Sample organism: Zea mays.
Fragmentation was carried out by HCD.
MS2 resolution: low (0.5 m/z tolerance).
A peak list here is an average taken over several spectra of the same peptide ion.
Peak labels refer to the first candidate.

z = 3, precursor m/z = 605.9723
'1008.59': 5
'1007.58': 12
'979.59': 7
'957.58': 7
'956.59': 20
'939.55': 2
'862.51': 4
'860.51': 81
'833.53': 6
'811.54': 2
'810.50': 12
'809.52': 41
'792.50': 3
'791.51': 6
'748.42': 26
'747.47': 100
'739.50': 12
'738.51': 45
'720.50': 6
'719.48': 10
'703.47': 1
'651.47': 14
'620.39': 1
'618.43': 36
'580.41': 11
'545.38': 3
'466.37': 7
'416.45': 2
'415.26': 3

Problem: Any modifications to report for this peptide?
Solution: No, nothing to report.

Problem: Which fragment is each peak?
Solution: 415.26 b3-17, 466.37 y4, 580.41 y5, 618.43 b5, 651.47 y6, 719.48 a6, 738.51 y7, 739.50 y7 M+1, 747.47 b6, 748.42 b6 M+1, 791.51 y8-18, 809.52 y8, 810.50 y8 M+1, 860.51 b7, 956.59 y9, 957.58 y9 M+1, 1007.58 b8, 1008.59 b8 M+1

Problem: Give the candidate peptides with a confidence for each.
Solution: RQFADELFASANAFTK
Est. probability: 0.99